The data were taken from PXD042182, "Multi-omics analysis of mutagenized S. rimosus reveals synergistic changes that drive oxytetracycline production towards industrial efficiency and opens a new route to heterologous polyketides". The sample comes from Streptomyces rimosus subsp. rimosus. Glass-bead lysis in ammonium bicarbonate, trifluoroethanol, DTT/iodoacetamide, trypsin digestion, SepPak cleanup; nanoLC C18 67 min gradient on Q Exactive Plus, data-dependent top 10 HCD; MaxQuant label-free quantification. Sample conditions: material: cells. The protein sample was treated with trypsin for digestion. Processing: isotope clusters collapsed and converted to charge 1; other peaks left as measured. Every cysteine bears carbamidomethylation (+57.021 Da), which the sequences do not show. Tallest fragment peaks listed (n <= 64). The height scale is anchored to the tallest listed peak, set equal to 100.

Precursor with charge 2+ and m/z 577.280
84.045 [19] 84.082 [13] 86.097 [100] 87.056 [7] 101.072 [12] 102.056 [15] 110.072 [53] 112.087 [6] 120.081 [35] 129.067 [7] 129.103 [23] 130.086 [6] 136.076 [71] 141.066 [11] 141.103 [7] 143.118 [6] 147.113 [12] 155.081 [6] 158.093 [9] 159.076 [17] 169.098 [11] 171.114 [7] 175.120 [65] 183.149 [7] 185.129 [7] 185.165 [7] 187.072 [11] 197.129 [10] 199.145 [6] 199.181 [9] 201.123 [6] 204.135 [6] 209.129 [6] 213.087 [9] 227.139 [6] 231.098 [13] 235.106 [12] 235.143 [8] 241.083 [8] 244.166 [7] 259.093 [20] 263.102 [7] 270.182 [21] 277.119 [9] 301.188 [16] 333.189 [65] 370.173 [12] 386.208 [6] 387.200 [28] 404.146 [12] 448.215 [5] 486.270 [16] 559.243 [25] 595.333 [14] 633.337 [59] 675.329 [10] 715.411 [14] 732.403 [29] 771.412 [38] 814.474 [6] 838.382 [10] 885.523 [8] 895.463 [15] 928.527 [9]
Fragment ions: y(1) +R (175.120), y(3) +PD (387.200), y(4) +V (486.270), y(5) +F (633.337), y(6) +V (732.403), y(7) +Y (895.463), b(2) +EE (259.093), y(1)-NH3 (158.093), y(3)-NH3 (370.173), b(2)-H2O (241.083), b(3)-H2O (404.146), a(1) (102.056), a(2) (231.098), immonium E-H2O (84.045), immonium R-NH3 (112.087), immonium F (120.081), immonium Y (136.076)
First choice: EEYVFVPDR
ID confidence: 99%
Chemical formula: C53H76N12O17; Share of listed intensity explained: 39%; Backbone bonds with an ion: 6 of 8; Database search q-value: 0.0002; Taxon: Streptomyces rimosus; Neutral mass: 1152.545 Da; Stretches of unproven order: P7-D8